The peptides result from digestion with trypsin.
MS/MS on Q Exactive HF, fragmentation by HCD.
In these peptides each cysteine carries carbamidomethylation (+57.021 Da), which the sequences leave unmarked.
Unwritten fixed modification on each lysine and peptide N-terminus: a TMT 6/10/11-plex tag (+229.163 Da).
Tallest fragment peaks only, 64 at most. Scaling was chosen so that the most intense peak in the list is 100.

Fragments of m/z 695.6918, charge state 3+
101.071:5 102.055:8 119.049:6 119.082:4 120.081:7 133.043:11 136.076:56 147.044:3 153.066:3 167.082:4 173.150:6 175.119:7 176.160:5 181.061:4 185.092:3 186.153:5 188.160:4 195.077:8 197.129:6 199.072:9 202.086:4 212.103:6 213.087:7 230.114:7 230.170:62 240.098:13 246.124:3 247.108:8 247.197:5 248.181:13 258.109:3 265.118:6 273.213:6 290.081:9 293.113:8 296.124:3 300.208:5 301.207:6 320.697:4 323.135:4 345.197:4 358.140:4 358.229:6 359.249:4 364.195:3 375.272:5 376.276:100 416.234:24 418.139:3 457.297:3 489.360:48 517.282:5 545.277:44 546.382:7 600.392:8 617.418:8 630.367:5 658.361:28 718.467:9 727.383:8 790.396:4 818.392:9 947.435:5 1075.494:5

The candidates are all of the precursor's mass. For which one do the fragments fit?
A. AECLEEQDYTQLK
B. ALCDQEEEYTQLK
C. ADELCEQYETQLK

The peptide is ADELCEQYETQLK (C). Matched b and y ions per candidate: 5 for A, 6 for B and 11 for C.

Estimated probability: 99%
Peak identities: y1 376.276 | y2 489.360 | y3 617.418 | y4 718.467 | b1 301.207 | b2 416.234 | b3 545.277 | b4 658.361 | b5 818.392 | b6 947.435 | b7 1075.494 | y1-NH3 359.249 | y3-NH3 600.392 | a1 273.213 | a3 517.282 | a4 630.367 | a5 790.396 | TQ-H2O internal 212.103 | TQ internal 230.114 | EQ-H2O internal 240.098 | EQ internal 258.109 | YE-CO internal 265.118 | CE internal 290.081 | YE internal 293.113 | CEQ internal 418.139 | imm(Q) 101.071 | imm(E) 102.055 | imm(C(cam)) 133.043 | imm(Y) 136.076 | cleaved tag 230.170